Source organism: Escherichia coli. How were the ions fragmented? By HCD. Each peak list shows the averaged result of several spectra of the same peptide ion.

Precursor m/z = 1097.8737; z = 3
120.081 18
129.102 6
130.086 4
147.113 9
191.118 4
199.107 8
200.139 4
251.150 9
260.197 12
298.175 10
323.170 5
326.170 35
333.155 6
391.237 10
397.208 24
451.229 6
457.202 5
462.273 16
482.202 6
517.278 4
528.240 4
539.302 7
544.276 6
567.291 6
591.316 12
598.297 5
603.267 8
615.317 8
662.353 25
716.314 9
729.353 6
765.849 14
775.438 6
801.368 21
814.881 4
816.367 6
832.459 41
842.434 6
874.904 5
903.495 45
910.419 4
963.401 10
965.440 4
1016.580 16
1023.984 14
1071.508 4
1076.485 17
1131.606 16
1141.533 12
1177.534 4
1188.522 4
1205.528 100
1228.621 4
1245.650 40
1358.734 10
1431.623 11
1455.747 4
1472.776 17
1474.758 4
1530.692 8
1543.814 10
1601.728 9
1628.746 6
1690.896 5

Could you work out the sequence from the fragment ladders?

The precursor sits at m/z 1097.8737 with charge 3+, so the neutral mass is 3290.599 Da.

y ions in order from the C-terminus, measured from water plus a proton (19.018):
y1 147.113: +128.095 = K
y2 260.197: +113.084 = L/I
y3 391.237: +131.040 = M
y4 462.273: +71.036 = A
y5 591.316: +129.043 = E
y6 662.353: +71.037 = A
y7 775.438: +113.085 = L/I
y8 832.459: +57.021 = G
y9 903.495: +71.036 = A
y10 1016.580: +113.085 = L/I
y11 1131.606: +115.026 = D
y12 1245.650: +114.044 = N
y13 1358.734: +113.084 = L/I
y14 1472.776: +114.042 = N
y15 1543.814: +71.038 = A
y16 1690.896: +147.082 = F
Interval from the last y ion to the full peptide (MH+): 1600.71 = residues left unassigned

b ions read from the N-terminal end; the starting point is a proton (1.007):
b2 251.150: +250.143 = a mass that would fit H + L/I
b4 451.229: +200.079 = a mass that would fit A + E, or C + P
b5 598.297: +147.068 = F
b? 816.367: +218.070 = a mass that would fit A + M(+15.99), or M + S
b? 963.401: +147.034 = M(+15.99)
b? 1076.485: +113.084 = L/I
b? 1205.528: +129.043 = E
b? 1431.623: +226.095 = a mass that would fit E + P
b? 1530.692: +99.069 = V
b? 1601.728: +71.036 = A

Sequence with mass gaps: [250.143][200.079]F[218.070]M(ox)LE[226.095]VAFANLNDLAGLAEAMLK. Each L may be isoleucine.

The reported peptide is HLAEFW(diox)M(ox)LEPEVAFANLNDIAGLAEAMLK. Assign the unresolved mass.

HL accounts for the 250.143 gap (calc. 250.143).
AE accounts for the 200.079 gap (calc. 200.080).
W(diox) accounts for the 218.070 gap (calc. 218.069).
PE accounts for the 226.095 gap (calc. 226.095).
Peptide mass: 3290.599 Da (calculated).

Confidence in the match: high, 99%
Fragment ions: 120.081 is F immonium; 129.102 is y(1)-H2O; 130.086 is y(1)-NH3; 147.113 is y(1); 251.150 is b(2); 260.197 is y(2); 323.170 is y(6)-NH3^2+; 326.170 is internal-PEV; 333.155 is internal-FAN; 391.237 is y(3); 397.208 is internal-PEVA; 451.229 is b(4); 457.202 is internal-NLND; 462.273 is y(4); 482.202 is b(7)^2+; 544.276 is internal-PEVAF; 591.316 is y(5); 598.297 is b(5); 603.267 is b(9)^2+; 615.317 is internal-PEVAFA; 662.353 is y(6); 716.314 is b(11)^2+; 765.849 is b(12)^2+; 775.438 is y(7); 801.368 is b(13)^2+; 816.367 is b(6); 832.459 is y(8); 874.904 is b(14)^2+; 903.495 is y(9); 910.419 is b(15)^2+; 963.401 is b(7); 1016.580 is y(10); 1023.984 is b(17)^2+; 1076.485 is b(8); 1131.606 is y(11); 1141.533 is b(9)-CH4SO; 1177.534 is a(9); 1205.528 is b(9); 1228.621 is y(12)-NH3; 1245.650 is y(12); 1358.734 is y(13); 1431.623 is b(11); 1455.747 is y(14)-NH3; 1472.776 is y(14); 1530.692 is b(12); 1543.814 is y(15); 1601.728 is b(13); 1690.896 is y(16)